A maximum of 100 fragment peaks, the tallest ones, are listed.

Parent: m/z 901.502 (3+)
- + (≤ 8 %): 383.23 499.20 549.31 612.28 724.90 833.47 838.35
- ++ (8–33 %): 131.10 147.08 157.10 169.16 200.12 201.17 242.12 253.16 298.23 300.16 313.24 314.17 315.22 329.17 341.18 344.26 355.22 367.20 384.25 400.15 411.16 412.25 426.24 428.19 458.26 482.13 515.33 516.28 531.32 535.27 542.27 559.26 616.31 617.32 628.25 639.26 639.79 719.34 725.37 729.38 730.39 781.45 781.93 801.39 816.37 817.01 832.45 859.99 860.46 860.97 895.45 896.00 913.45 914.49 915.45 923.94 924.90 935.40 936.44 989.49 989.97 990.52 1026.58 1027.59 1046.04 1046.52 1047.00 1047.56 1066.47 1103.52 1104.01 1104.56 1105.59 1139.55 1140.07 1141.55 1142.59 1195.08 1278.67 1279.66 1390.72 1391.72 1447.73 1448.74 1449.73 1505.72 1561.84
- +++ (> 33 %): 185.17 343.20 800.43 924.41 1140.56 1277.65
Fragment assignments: 147.08 -> y1 +K; 343.20 -> y3 +PV; 458.26 -> y4 +D; 515.33 -> y5 +G; 616.31 -> y6 +T; 729.38 -> y7 +L; 800.43 -> y8 +A; 1026.58 -> y10 +IL; 1140.56 -> y11 +N; 1277.65 -> y12 +H; 1390.72 -> y13 +L; 1447.73 -> y14 +G; 724.90 -> y14++; 781.45 -> y15++ +L; 816.37 -> y16++ +A; 860.46 -> y17++ +S; 924.41 -> y19++ +GA; 989.97 -> y20++ +M; 1046.52 -> y21++ +L; 1103.52 -> y22++ +D; 1139.55 -> y23++ +A; 185.17 -> b2 +IA; 298.23 -> b3 +L; 426.24 -> b4 +Q; 612.28 -> b6 +AD; 725.37 -> b7 +L; 628.25 -> b13++; 781.93 -> b16++ +GLH; 838.35 -> b8-H2O; 157.10 -> a2; 913.45 -> b9 or y9; 617.32 -> y6 13C; 730.39 -> y7 13C; 801.39 -> y8 13C; 1027.59 -> y10 13C; 1141.55 -> y11 13C; 1448.74 -> y14 13C
Best hit: IALQADLMGASALGLHNILALTGDPVK (0.99)
Modified residues: none
Formula: C120H204N32O36S
Theoretical neutral mass: 2701.4837 Da
Backbone bonds with an ion: 22 of 26
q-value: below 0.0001
From protein: Methylenetetrahydrofolate reductase (Tery_4692, Q10VR8)
Position in protein: 84-110
Species: Trichodesmium erythraeum

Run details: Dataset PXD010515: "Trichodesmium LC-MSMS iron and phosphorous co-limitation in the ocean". The analysed material came from Trichodesmium erythraeum IMS101. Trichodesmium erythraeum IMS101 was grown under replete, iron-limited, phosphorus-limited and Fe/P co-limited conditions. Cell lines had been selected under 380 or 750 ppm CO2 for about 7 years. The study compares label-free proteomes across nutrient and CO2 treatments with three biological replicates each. Sample conditions: strain: IMS101. Enzyme: trypsin. Acquisition was done on Orbitrap Fusion. The fragment scans are low resolution (about ±0.5 m/z).